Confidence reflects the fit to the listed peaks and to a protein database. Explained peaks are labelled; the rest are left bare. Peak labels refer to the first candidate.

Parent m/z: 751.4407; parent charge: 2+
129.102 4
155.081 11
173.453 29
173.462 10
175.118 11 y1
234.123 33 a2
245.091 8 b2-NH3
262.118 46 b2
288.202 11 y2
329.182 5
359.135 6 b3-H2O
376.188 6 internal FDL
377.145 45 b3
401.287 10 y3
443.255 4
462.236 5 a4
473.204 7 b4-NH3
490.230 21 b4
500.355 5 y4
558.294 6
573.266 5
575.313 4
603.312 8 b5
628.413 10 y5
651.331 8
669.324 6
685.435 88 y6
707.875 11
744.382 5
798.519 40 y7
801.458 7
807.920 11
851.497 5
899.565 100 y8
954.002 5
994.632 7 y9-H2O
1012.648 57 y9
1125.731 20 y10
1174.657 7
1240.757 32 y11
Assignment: NFDLLTLGQVLLR, probability 0.99
Modified residues: none
Precursor mass error: +0.3 ppm
Explained intensity: 80%
Backbone bonds with an ion: 11 of 12

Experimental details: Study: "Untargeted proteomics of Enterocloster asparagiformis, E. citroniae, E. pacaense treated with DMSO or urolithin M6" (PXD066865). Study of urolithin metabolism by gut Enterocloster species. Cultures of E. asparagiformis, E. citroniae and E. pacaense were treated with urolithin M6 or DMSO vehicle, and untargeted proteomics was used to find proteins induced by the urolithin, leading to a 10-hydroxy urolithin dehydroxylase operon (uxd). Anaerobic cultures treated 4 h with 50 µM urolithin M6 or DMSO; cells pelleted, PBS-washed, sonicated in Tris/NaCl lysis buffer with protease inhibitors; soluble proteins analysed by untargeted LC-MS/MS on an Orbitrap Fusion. Recorded for this sample: material: cell lysate; treatment: vehicle (DMSO); time: 4 h. Digested with trypsin. Source instrument: Orbitrap Fusion.